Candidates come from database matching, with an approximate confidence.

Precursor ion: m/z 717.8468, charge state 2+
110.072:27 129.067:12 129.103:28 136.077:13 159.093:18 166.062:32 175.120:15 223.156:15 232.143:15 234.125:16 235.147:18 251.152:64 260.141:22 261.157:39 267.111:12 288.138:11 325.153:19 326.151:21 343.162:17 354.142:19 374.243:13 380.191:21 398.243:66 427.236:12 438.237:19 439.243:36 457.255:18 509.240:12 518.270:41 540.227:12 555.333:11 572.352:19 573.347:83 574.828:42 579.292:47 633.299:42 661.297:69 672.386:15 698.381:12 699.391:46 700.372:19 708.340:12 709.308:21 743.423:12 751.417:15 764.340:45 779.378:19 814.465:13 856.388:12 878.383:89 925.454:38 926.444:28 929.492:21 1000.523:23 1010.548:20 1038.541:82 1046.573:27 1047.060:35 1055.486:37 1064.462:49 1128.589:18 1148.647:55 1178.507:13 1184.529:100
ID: IHEEFAEPGSYR [very likely, 90%]
Molecular formula: C64H91N17O21
Protein: Uroporphyrinogen decarboxylase (DEACI_1430, A0A8S0XW31)
Neutral mass: 1433.679 Da
Residues whose order the peaks leave open: P8-Y11
Explained peaks: y10 (1184.53); y11²⁺ (661.30); b2 (251.15); y5 (579.29); y9 (1055.49); y8 (926.44); imm(H) (110.07); b3 (380.19); y7 (779.38); y1 (175.12); a2 (223.16); imm(Y) (136.08); b4 (509.24); b7 (856.39); y6 (708.34)
Looks chimeric with: SAM[Oxidation]GAADAAGQALGAR (2+, m/z 717.35): y7 (672.39); y8 (743.42); y10 (929.49); y11 (1000.52); y13 (1128.59)

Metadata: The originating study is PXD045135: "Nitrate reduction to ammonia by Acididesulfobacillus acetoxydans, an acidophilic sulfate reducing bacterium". The sample originates from Acididesulfobacillus acetoxydans. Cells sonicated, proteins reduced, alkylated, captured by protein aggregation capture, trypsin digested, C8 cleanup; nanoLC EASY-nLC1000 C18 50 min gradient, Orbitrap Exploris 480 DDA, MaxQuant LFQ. Conditions of this sample: strain: DSM 29876; material: cells; medium: anoxic basal medium with glycerol and yeast extract; time: mid-exponential phase; treatment: nitrate as electron acceptor (20 mM nitrate). The protease here was trypsin. Acquisition: HCD on Orbitrap Exploris 480.